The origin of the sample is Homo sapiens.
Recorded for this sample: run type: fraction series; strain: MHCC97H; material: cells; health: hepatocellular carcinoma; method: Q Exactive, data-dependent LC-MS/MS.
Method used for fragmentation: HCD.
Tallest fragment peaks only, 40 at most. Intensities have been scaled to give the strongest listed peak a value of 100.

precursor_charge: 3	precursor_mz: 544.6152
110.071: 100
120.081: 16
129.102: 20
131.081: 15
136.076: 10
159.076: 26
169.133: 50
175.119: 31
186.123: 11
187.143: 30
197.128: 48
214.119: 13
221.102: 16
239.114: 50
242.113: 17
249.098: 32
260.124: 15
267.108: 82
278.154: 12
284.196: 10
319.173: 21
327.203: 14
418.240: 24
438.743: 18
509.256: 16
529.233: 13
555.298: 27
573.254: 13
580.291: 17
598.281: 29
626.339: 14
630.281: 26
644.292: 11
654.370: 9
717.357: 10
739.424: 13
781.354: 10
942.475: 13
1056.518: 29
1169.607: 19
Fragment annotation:
| m/z | ion |
|---|---|
| 175.12 | y1 +R |
| 319.17 | y3 +GS |
| 418.24 | y4 +V |
| 555.30 | y5 +H |
| 278.15 | y5(2+) |
| 654.37 | y6 +V |
| 942.48 | y9 +SSN |
| 1056.52 | y10 +N |
| 1169.61 | y11 +I |
| 267.11 | b2 +HE |
| 249.10 | b2-18 |
| 239.11 | a2 |
| 169.13 | internal PV-28 |
| 186.12 | internal NV-28 |
| 197.13 | internal PV |
| 214.12 | internal NV |
| 327.20 | internal VIN |
| 110.07 | Imm-H |
Top candidate: HEPVINSSNVHVGSR [0.99]
Mods: none; Theoretical neutral mass: 1630.8176 Da; Protein: Zinc finger protein 638 (ZNF638, Q14966); Position in protein: 353-367; Taxon: Homo sapiens